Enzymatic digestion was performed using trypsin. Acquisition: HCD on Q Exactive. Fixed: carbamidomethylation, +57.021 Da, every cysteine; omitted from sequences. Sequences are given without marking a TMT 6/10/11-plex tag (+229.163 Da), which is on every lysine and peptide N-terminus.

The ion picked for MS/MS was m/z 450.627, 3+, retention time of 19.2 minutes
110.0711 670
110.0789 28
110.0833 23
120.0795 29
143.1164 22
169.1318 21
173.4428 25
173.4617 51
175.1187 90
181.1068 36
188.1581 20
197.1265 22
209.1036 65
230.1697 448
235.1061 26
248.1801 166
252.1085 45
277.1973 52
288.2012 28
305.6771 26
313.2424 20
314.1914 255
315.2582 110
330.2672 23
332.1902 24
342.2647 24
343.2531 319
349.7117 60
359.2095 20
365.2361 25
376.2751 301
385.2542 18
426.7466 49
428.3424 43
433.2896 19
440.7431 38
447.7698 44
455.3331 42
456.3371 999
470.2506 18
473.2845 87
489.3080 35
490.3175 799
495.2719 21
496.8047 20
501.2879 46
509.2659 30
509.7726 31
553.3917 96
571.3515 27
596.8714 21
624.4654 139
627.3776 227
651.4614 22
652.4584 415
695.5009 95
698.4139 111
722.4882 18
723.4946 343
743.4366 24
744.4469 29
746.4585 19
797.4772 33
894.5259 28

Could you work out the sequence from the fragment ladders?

Precursor (3+) at m/z 450.627: neutral mass 1348.859 Da.

In the y series, reading runs from the C-terminus and begins at water plus a proton (19.018):
y1 376.2751: +357.2573 = K(+229.16)
y2 490.3175: +114.0424 = N
y3 627.3776: +137.0601 = H
y4 698.4139: +71.0363 = A
y5 797.4772: +99.0633 = V
y6 894.5259: +97.0487 = P
Whole peptide (MH+) minus the last y ion: 455.34 = tentatively L/I + L/I, after taking off the terminal +229.16

The b series goes from the N-terminus, and its starting value is a proton (1.007):
b1 343.2531: +342.2458 = L/I with the terminal +229.16
b2 456.3371: +113.0840 = L/I
b3 553.3917: +97.0546 = P
b4 652.4584: +99.0667 = V
b5 723.4946: +71.0362 = A
Last b -> MH+ - H2O (whole peptide): 608.36 = an unassigned stretch

The peptide that matches is ILPVAHNK, with a calculated mass of 1348.860 Da. The steps do not tell L from I, so the letters chosen there are not shown by the ladders.

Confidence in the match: 0.99
Identified fragments: 376.2751 [y1], 490.3175 [y2], 627.3776 [y3], 314.1914 [y3(2+)], 698.4139 [y4], 349.7117 [y4(2+)], 797.4772 [y5], 894.5259 [y6], 447.7698 [y6(2+)], 343.2531 [b1], 456.3371 [b2], 553.3917 [b3], 652.4584 [b4], 723.4946 [b5], 305.6771 [y3-NH3(2+)], 315.2582 [a1], 428.3424 [a2], 624.4654 [a4], 695.5009 [a5], 169.1318 [int(PV-CO)], 181.1068 [int(AH-CO)], 197.1265 [int(PV)], 209.1036 [int(AH)], 252.1085 [int(HN)], 110.0711 [immonium H], 230.1697 [tag ion]